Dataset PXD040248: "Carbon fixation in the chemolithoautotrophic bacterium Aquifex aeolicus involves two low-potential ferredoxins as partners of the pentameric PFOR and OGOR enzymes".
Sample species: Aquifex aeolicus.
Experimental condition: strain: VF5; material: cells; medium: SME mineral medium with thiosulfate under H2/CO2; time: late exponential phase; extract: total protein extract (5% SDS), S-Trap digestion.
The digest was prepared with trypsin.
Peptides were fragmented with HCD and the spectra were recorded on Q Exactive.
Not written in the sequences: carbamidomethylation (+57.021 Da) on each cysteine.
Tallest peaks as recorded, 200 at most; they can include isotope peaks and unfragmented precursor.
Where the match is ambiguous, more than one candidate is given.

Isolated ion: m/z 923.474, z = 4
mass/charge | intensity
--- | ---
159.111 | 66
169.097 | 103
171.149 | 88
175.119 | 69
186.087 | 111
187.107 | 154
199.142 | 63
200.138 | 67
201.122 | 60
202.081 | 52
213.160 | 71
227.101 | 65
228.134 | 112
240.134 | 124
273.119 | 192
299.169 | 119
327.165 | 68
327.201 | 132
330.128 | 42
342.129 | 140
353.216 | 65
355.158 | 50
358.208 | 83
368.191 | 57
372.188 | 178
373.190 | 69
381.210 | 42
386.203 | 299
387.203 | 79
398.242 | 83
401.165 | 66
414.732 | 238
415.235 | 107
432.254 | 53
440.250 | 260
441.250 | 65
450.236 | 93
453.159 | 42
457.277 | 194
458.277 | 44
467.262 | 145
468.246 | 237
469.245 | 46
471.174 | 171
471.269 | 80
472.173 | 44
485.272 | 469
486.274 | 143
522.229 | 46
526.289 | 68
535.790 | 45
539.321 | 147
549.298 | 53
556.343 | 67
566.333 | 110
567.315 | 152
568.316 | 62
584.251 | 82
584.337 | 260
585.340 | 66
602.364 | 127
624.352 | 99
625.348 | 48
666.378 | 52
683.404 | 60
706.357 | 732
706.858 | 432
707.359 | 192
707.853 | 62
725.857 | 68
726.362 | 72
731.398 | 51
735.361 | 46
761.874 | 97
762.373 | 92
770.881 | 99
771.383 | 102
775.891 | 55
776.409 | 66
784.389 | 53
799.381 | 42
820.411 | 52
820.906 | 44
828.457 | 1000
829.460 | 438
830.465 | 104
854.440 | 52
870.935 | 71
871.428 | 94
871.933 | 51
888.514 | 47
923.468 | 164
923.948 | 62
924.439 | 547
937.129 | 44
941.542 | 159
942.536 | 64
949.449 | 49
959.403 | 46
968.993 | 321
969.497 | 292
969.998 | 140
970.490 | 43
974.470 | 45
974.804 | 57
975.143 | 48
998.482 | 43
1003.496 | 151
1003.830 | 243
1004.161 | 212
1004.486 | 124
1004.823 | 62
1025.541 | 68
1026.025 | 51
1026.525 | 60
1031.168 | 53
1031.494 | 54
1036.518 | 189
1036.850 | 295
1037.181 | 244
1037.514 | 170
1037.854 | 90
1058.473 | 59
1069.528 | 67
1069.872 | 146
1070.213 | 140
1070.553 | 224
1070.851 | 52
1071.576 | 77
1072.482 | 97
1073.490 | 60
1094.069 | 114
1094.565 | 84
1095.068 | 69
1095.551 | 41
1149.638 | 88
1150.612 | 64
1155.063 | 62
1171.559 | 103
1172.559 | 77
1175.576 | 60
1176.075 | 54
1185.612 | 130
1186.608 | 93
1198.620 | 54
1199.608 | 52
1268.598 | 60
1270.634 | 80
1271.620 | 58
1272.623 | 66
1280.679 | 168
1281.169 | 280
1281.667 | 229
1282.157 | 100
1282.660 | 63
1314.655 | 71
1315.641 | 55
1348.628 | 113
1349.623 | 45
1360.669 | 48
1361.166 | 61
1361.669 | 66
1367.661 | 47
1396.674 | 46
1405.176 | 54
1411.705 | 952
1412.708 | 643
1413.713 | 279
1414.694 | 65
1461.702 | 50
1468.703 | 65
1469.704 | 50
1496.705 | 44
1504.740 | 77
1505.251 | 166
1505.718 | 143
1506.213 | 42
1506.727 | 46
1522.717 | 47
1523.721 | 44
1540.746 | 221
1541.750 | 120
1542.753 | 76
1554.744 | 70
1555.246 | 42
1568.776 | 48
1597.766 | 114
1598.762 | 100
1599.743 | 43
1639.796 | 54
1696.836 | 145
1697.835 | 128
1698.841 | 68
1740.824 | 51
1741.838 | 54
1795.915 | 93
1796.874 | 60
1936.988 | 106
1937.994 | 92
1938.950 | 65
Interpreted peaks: 828.457: y_7, 1411.705: y_12, 706.357: y_12²⁺, 1412.708: y_12 13C, 485.272: b_5, 829.460: y_7 13C, 706.858: y_12²⁺ 13C, 968.993: y_17²⁺, 386.203: int SANL, 1036.850: y_27³⁺ 13C, 969.497: y_17²⁺ 13C, 1281.169: y_22²⁺ 13C, 1413.713: y_12 13C2, 584.337: b_6, 1037.181: y_27³⁺ 13C2, 1003.830: y_26³⁺ 13C, 414.732: y_7²⁺, 468.246: b_5-NH3, 1281.667: y_22²⁺ 13C2, 1540.746: y_13, 1004.161: y_26³⁺ 13C2, 457.277: a_5, 273.119: int SAN, 707.359: y_12²⁺ 13C2, 1036.518: y_27³⁺, 372.188: b_4, 471.174: int EPED, 1037.514: y_27³⁺ 13C3, 1280.679: y_22²⁺, 923.468: precursor⁴⁺, 941.542: y_8, 187.107: b_2, 567.315: b_6-NH3, 1003.496: y_26³⁺, 467.262: b_5-H2O, 486.274: b_5 13C, 969.998: y_17²⁺ 13C2, 342.129: int PED, 327.201: int NLV, 1185.612: y_10, 602.364: y_5, 1004.486: y_26³⁺ 13C3, 240.134: b_3-H2O, 1541.750: y_13 13C, 299.169: int ANL, 1094.069: y_19²⁺, 228.134: int NL, 186.087: int AN, 566.333: b_6-H2O, 415.235: y_7²⁺ 13C, 1936.988: y_17, 830.465: y_7 13C2, 169.097: b_2-H2O, 771.383: y_13²⁺ 13C, 1282.157: y_22²⁺ 13C3, 770.881: y_13²⁺, 624.352: int PLYHL, 761.874: y_13-H2O²⁺, 1186.608: y_10 13C, 762.373: y_13-H2O²⁺ 13C, 1937.994: y_17 13C, 171.149: int VV-CO, 1094.565: y_19²⁺ 13C, 398.242: int ANLV, 471.269: y_8²⁺, 387.203: int SANL 13C, 1504.740: b_14, 1542.753: y_13 13C2, 1314.655: y_11, 213.160: int LV, 870.935: y_15²⁺, 175.119: y_1, 373.190: b_4 13C, 1095.068: y_19²⁺ 13C2, 526.289: int PVTVE, 1025.541: y_18²⁺, 200.138: int NL-CO, 1069.528: y_28³⁺, 556.343: a_6, 1361.669: y_23²⁺ 13C2, 585.340: b_6 13C, 159.111: a_2, 227.101: int EP, 199.142: int VV, 568.316: b_6-NH3 13C, 1361.166: y_23²⁺ 13C, 201.122: int VT, 683.404: b_7, 432.254: y_3, 666.378: b_7-NH3, 820.411: y_14²⁺, 202.081: int SN, 731.398: y_6, 355.158: b_4-NH3, 1360.669: y_23²⁺, 469.245: b_5-NH3 13C, 535.790: y_9²⁺, 820.906: y_14²⁺ 13C, 458.277: a_5 13C, 472.173: int EPED 13C
Top candidate: VSANLVVSNSCPLYHLPVTVEPEDELPEGLKER [0.99]
Theoretical neutral mass: 3689.8611 Da | Explained intensity: 68% | Bond coverage: 23 of 32 | Species: Aquifex aeolicus